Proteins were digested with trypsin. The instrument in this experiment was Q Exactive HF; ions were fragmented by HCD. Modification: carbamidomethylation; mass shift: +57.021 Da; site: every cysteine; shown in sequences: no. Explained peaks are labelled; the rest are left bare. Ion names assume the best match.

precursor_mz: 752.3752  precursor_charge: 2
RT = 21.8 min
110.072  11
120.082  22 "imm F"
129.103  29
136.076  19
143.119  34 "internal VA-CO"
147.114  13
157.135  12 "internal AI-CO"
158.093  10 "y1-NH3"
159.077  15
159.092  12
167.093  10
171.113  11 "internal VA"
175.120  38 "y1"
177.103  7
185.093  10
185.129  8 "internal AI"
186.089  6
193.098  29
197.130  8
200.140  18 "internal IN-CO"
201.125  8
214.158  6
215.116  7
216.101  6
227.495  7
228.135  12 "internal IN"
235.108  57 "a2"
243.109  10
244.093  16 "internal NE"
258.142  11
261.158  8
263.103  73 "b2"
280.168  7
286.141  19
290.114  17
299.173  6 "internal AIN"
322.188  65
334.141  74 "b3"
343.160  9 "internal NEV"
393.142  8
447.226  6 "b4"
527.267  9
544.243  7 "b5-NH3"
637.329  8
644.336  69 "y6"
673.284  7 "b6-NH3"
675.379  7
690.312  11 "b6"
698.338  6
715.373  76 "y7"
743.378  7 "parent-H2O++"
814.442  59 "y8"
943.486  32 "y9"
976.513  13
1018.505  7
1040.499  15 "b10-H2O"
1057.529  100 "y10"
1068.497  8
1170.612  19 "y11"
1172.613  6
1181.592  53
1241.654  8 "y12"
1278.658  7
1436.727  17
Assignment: DFAINEVAPTAAER [near certain]
Modifications: none; Elemental formula: C65H102N18O23; Error: -0.4 ppm; Share of listed intensity explained: 62%; Backbone bonds with an ion: 8 of 13; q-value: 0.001